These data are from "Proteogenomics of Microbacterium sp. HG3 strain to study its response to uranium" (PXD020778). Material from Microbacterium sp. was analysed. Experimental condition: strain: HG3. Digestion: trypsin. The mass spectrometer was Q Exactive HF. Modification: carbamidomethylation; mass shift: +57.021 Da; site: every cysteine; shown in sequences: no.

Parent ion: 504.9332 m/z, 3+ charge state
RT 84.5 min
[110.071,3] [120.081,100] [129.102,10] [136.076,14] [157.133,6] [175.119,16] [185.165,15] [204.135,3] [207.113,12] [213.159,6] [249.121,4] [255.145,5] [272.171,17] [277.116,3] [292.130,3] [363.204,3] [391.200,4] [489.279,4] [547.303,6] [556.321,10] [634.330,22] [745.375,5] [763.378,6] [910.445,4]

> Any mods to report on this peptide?
No, none.

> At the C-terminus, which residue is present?
Residue: arginine (R).

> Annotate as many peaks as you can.
120.081 immonium F, 136.076 immonium Y, 175.119 y1, 185.165 a2, 213.159 b2, 249.121 int(FE-CO), 255.145 y2-NH3, 272.171 y2, 277.116 int(FE), 292.130 int(AYG), 391.200 int(VAYG), 547.303 y4, 634.330 y5, 763.378 y6, 910.445 y7

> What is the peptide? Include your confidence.
IVAYGVFESFQPR
Assignment confidence: confident, 99%
Competing matches: none in contention

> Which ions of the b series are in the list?
b2.

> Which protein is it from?
Class E sortase (F6W70_16735, A0AAD3X1D4, Microbacterium maritypicum), residues 232 to 244 (not unique: other genes encoding it, 1).